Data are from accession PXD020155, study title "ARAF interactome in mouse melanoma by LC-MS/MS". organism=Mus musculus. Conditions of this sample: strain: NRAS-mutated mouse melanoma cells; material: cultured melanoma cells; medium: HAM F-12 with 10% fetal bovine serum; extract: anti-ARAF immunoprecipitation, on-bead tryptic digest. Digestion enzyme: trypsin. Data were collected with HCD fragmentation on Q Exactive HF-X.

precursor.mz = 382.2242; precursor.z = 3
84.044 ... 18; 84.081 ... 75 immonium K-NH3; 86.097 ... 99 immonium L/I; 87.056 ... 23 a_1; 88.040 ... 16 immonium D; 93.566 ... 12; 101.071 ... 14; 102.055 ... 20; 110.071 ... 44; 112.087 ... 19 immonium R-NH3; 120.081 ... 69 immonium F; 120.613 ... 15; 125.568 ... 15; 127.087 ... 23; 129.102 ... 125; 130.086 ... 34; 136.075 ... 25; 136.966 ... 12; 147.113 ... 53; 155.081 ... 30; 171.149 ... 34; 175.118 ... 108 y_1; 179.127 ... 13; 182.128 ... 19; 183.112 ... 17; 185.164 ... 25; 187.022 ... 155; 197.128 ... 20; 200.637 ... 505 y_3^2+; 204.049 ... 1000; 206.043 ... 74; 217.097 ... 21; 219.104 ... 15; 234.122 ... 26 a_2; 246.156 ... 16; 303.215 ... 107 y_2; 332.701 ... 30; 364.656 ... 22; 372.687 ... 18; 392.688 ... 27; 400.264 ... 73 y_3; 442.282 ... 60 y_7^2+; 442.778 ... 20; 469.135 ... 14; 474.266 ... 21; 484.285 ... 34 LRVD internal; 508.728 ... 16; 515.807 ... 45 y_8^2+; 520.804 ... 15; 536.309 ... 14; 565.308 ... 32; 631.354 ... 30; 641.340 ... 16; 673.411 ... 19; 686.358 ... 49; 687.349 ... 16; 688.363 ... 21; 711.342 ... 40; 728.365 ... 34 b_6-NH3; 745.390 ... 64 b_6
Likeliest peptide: NFLRVDPKR (confidence 90%)
Calculated mass: 1143.6513 Da | Error: -0.4 ppm | Matched intensity: 37% | Protein: Protein SREK1IP1 (Srek1ip1, Q4V9W2) | Measured neutral mass: 1143.651 Da | Order taken from the database: L3-D6